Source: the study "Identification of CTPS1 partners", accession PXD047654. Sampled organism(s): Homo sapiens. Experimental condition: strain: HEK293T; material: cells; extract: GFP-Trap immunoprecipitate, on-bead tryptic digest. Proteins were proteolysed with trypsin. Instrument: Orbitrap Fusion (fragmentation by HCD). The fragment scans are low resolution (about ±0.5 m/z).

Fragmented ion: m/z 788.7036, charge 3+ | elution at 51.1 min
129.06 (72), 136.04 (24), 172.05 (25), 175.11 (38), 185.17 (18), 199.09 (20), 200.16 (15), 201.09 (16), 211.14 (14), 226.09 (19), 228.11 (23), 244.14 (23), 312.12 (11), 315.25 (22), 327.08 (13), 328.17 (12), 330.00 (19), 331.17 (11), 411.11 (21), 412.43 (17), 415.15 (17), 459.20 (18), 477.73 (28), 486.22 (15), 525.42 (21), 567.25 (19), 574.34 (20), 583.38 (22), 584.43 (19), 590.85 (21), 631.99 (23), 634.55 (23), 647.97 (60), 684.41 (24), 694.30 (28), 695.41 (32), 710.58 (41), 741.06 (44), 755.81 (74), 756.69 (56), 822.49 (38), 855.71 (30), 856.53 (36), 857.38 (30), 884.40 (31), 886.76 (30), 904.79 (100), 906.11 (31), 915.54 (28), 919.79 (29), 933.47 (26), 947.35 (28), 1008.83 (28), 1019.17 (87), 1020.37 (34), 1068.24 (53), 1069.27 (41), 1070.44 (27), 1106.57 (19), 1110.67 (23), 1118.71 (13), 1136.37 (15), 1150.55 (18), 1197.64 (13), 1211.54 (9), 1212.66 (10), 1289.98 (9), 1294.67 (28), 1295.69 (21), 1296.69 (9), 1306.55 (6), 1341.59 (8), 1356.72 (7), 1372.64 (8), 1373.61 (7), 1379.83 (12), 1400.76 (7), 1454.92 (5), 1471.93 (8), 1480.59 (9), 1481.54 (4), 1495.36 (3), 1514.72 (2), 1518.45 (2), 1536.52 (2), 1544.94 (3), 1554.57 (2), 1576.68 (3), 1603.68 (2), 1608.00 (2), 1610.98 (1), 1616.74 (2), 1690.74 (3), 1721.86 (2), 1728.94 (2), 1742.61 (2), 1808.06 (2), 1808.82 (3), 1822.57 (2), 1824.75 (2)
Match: GNLSGKPDDWPQDMKEYVER
Confidence: almost certain, 99%
Modifications: none | Error: +1.6 ppm | Matched intensity: 26% | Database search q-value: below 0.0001 | From protein: Leukocyte receptor cluster member 8 (LENG8, Q96PV6) | Residues: 280-299 | Species: Homo sapiens | Precursor neutral mass: 2363.089 Da
Matched peaks:
| m/z | ion |
|---|---|
| 136.04 | imm. Y |
| 172.05 | b(2) |
| 175.11 | y(1) |
| 411.11 | b(5)-H2O |
| 412.43 | y(6)++ |
| 477.73 | y(7)++ |
| 647.97 | y(10)++ |
| 694.30 | y(17)+++ |
| 695.41 | y(5) |
| 741.06 | y(11)++ |
| 855.71 | y(13)++ |
| 884.40 | b(9) |
| 904.79 | y(14)++ |
| 1197.64 | y(9) |
| 1294.67 | y(10) |
| 1480.59 | y(11) |
| 1481.54 | y(11) M+1 |